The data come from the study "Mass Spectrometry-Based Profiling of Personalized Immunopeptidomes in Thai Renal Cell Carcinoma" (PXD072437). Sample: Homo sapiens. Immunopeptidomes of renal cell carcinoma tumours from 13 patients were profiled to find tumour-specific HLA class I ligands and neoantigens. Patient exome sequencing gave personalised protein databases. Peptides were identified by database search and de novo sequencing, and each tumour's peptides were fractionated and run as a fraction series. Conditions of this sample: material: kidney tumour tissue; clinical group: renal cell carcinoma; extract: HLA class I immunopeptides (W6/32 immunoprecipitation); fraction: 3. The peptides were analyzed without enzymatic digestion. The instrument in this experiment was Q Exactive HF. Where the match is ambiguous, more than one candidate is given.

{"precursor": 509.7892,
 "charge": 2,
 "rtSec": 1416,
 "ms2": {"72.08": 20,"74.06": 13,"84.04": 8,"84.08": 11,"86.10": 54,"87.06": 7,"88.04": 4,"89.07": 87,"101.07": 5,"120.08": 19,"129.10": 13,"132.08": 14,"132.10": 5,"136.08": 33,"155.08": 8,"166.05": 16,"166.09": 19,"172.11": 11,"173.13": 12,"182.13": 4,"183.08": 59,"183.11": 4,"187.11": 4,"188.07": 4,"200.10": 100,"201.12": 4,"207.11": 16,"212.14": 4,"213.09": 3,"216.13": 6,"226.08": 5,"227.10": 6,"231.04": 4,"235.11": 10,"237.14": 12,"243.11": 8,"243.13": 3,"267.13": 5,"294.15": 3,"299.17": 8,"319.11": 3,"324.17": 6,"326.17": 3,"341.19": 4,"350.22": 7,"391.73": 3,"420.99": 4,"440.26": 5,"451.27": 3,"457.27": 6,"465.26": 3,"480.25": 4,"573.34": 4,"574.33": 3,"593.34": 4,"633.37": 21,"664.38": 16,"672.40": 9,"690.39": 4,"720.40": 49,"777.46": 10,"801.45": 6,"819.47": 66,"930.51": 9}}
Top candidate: AQVSPRITF [0.99]
Modified residues: none | Molecular formula: C46H75N13O13 | Calculated monoisotopic mass: 1017.5607 Da | Share of listed intensity explained: 55% | Bonds covered: 5 of 8 | From protein: Proton myo-inositol cotransporter (SLC2A13, Q96QE2) | Residues: 416-424 | Residues whose order the peaks leave open: A1-Q2, P5-I7
Annotated peaks: 72.08: immonium V, 74.06: immonium T, 84.04: immonium Q-NH3, 86.10: immonium L/I, 101.07: immonium Q, 120.08: immonium F, 166.09: y1, 172.11: a2, 183.08: b2-NH3, 187.11: VS internal, 200.10: b2, 267.13: y2, 299.17: b3, 341.19: SPR internal, 440.26: VSPR internal, 465.26: y8-H2O(2+), 633.37: y5, 720.40: y6, 801.45: y7-H2O, 819.47: y7, 930.51: y8-NH3